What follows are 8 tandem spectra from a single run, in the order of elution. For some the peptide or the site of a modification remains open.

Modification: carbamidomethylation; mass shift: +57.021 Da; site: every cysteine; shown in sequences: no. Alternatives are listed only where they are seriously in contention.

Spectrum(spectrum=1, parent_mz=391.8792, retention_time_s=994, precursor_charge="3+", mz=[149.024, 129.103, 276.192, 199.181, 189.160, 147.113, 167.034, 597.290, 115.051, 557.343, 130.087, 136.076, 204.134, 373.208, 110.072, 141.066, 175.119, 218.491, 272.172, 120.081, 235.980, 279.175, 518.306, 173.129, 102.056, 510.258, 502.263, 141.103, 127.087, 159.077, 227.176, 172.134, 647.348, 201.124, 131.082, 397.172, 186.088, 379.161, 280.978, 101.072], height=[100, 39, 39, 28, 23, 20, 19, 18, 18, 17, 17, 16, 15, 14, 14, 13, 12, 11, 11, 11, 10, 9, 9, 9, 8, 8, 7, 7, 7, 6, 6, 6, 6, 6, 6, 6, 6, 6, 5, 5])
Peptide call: ILGNEETK[+114.0429]R (leaning)
Identified fragments: 102.056 -> imm(E), 175.119 -> y1, 199.181 -> a2, 227.176 -> b2, 510.258 -> b5-NH3, 518.306 -> y3, 647.348 -> y4

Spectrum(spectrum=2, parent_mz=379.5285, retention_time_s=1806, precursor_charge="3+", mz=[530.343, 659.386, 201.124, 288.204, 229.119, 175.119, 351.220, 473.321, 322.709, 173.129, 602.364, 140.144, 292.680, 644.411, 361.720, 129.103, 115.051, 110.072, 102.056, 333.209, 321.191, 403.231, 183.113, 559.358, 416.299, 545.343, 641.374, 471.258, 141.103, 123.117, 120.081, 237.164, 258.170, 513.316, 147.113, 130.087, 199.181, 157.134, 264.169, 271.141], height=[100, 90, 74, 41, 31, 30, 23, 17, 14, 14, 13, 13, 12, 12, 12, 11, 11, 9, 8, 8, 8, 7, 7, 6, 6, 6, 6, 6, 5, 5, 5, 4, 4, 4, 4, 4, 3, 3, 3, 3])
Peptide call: unassigned

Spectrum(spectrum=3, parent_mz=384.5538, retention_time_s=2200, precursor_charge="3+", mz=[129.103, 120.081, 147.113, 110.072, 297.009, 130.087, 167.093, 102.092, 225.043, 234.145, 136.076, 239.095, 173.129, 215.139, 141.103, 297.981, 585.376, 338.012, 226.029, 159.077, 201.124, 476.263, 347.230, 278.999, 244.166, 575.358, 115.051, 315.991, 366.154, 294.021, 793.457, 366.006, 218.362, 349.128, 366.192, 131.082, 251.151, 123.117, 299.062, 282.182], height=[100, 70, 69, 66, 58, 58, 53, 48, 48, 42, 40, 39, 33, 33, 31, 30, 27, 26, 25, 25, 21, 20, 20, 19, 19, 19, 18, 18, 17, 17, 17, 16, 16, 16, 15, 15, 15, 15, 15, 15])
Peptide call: TGTVGFK[+114.0429]ISK (fairly confident)
Error: +4.3 ppm | Explained intensity: 33% | Cleavages seen: 5 of 9 | Order taken from the database: T1-G2, T3-V4, G5-K7
Identified fragments: 120.081 -> imm(F), 129.103 -> y1-H2O, 130.087 -> y1-NH3, 131.082 -> a2, 147.113 -> y1, 159.077 -> b2, 234.145 -> y2, 347.230 -> y3, 793.457 -> y6

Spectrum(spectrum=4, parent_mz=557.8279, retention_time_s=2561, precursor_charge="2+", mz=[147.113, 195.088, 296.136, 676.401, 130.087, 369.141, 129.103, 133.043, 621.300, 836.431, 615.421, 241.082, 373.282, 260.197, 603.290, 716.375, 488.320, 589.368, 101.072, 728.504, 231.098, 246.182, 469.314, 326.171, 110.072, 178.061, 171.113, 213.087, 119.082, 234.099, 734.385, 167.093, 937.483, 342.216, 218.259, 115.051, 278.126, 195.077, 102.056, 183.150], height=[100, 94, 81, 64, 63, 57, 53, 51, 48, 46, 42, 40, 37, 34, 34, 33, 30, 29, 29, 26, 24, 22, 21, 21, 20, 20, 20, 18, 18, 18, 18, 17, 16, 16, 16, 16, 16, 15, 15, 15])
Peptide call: EEQLK[+114.0429]LLK (fairly confident)
Error: +1.7 ppm | Explained intensity: 40% | Cleavages seen: 5 of 7 | Order taken from the database: E1-Q3
Identified fragments: 101.072 -> imm(Q), 102.056 -> a1, 129.103 -> y1-H2O, 130.087 -> y1-NH3, 147.113 -> y1, 231.098 -> a2, 241.082 -> b2-H2O, 260.197 -> y2, 369.141 -> b3-H2O, 373.282 -> y3, 469.314 -> internal LK[+114.0429]L, 615.421 -> y4, 728.504 -> y5

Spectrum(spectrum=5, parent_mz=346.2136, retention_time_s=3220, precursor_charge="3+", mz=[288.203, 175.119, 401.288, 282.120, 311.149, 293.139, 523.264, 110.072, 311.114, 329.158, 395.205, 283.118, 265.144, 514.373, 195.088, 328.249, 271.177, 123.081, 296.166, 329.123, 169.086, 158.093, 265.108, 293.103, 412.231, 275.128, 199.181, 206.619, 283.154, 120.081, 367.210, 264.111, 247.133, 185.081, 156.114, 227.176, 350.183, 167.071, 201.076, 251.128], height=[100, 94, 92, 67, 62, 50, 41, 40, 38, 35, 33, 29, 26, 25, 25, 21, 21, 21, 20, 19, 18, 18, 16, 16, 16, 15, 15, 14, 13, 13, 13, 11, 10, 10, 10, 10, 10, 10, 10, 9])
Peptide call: unassigned

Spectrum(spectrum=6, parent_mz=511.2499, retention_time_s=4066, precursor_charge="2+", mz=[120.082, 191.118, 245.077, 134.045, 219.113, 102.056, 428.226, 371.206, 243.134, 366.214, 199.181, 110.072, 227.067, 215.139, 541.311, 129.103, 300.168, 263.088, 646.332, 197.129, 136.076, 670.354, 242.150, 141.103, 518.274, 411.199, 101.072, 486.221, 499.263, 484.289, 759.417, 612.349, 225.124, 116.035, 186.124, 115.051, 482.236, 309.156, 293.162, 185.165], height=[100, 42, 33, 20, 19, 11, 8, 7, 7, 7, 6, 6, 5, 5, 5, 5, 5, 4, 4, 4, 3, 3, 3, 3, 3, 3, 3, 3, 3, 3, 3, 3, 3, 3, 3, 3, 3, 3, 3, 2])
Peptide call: no peptide assigned

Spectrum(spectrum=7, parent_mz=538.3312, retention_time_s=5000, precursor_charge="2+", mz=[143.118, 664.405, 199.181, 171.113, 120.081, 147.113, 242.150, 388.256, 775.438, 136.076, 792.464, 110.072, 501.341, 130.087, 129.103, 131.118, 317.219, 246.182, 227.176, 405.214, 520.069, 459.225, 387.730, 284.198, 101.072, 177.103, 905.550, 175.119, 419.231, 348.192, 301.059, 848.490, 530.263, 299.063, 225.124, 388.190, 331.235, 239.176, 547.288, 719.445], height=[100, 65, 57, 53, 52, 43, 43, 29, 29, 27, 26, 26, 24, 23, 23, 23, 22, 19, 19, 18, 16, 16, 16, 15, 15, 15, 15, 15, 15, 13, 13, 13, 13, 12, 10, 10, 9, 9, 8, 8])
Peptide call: GLLQYLAAVK (confident)
Error: +3.8 ppm | Explained intensity: 71% | Cleavages seen: 8 of 9 | Order taken from the database: G1-L2
Identified fragments: 101.072 -> imm(Q), 129.103 -> y1-H2O, 130.087 -> y1-NH3, 136.076 -> imm(Y), 143.118 -> a2, 147.113 -> y1, 171.113 -> b2, 199.181 -> internal LL-CO, 227.176 -> internal LL, 242.150 -> internal LQ, 246.182 -> y2, 284.198 -> b3, 317.219 -> y3, 348.192 -> internal YLA, 388.256 -> y4, 405.214 -> internal LQY, 419.231 -> internal YLAA, 501.341 -> y5, 664.405 -> y6, 775.438 -> y7-NH3, 792.464 -> y7, 905.550 -> y8

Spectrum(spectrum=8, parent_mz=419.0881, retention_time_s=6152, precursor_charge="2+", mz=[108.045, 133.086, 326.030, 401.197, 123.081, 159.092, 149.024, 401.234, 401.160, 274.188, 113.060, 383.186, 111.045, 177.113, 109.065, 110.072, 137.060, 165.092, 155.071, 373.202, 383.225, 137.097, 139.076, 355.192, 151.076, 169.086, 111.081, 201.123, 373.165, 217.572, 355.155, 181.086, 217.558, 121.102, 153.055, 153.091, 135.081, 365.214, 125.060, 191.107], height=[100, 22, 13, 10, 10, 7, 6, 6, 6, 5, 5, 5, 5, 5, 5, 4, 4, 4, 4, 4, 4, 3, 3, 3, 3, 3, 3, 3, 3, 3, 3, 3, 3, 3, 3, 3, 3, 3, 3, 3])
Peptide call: no peptide assigned

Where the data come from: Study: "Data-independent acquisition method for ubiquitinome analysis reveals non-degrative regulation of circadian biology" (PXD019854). Sample organism: Homo sapiens. Sample conditions: strain: U2OS; material: cells; treatment: MG132 (proteasome inhibitor); dose: 10 µM; time: 4 h; medium: DMEM with 10% fetal bovine serum; extract: diGly (K-ε-GG) antibody enrichment; fraction: pool P1. Protease used: trypsin. How were the spectra acquired? On Q Exactive, using HCD.